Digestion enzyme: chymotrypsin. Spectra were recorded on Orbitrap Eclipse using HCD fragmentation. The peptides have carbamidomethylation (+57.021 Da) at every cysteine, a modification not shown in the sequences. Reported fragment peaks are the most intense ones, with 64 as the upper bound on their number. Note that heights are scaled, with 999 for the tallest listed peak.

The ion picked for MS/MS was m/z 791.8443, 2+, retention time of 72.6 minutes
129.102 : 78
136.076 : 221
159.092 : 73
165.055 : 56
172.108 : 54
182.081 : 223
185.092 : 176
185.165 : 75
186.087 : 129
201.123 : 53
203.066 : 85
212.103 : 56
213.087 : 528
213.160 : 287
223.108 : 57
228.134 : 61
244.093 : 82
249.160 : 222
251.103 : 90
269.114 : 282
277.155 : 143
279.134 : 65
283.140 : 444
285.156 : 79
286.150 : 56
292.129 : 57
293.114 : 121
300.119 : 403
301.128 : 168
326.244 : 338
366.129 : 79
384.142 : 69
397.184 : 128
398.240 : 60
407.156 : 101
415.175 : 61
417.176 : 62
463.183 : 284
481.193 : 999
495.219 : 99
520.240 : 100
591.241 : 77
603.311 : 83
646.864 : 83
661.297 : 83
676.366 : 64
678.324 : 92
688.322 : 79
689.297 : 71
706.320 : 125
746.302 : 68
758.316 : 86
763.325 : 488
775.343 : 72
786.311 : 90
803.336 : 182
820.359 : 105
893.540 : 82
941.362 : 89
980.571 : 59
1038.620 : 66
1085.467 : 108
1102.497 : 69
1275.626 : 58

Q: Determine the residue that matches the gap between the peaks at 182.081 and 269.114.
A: The gap equals 87.033 and corresponds to serine (S), which has a residue mass of 87.032.

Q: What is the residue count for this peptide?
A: Length: 13 residues.

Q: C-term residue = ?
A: Y, tyrosine.

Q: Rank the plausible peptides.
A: LYENWNPGQPDSY
How sure: near certain
Not ruled out: n/a

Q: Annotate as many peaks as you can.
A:
m/z 481.193: y4+
m/z 213.087: int. PD
m/z 763.325: y7+
m/z 283.140: int. PGQ
m/z 300.119: int. PDS
m/z 463.183: y4-H2O+
m/z 269.114: y2+
m/z 182.081: y1+
m/z 249.160: a2+
m/z 136.076: imm(Y)
m/z 803.336: b6-NH3+
m/z 185.092: int. PD-CO
m/z 301.128: int. NW
m/z 277.155: b2+
m/z 186.087: int. GQ
m/z 397.184: int. NPGQ
m/z 706.320: b5+
m/z 293.114: int. YE
m/z 1085.467: b9-NH3+
m/z 820.359: b6+
m/z 407.156: int. YEN
m/z 520.240: b4+
m/z 495.219: int. PGQPD
m/z 678.324: a5+
m/z 251.103: y2-H2O+
m/z 203.066: int. DS
m/z 244.093: int. EN
m/z 366.129: y3-H2O+
m/z 591.241: y5-H2O+
m/z 159.092: imm(W)
m/z 689.297: b5-NH3+
m/z 384.142: y3+
m/z 1102.497: b9+
m/z 746.302: y7-NH3+
m/z 415.175: int. NWN
m/z 212.103: int. NP

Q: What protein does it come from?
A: Brevican core protein (BCAN, Q96GW7), residues 765 to 777.

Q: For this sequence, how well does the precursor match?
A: m/z calculated: 791.8441. Resulting error: +0.3 ppm.

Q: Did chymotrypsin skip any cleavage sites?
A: 3, namely after L1, Y2 and W5.